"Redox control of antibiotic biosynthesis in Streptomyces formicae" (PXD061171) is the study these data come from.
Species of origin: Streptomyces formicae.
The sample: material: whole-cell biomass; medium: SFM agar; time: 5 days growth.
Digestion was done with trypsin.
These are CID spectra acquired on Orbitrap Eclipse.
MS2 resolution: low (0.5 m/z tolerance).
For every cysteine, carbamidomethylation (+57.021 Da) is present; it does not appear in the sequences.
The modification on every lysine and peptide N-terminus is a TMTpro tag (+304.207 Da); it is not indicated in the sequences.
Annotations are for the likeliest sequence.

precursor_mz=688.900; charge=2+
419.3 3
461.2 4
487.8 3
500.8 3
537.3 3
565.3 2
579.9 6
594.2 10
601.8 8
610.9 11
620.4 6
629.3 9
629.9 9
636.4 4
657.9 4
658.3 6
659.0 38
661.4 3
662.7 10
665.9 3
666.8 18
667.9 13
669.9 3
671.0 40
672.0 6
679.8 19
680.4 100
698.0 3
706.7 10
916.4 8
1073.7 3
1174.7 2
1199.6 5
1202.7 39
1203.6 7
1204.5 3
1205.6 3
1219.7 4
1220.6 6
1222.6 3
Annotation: 916.4 (y8); 461.2 (b1 +R); 1073.7 (b7); 1202.7 (b8 +E); 1174.7 (a8); 679.8 (prec-H2O++); 1203.6 (b8 isotope)
Leading candidate: RQAVTNVER, 90%
Elemental formula: C51[13C]7H102N18[15N]2O18 | Theoretical neutral mass: 1375.7857 Da | Intensity explained: 19% | Cleavages seen: 3 of 8 | Protein match: Chaperone protein DnaK (dnaK, A0A291QK95) | Organism: Streptomyces formicae | Order not shown by the fragments: Q2-V7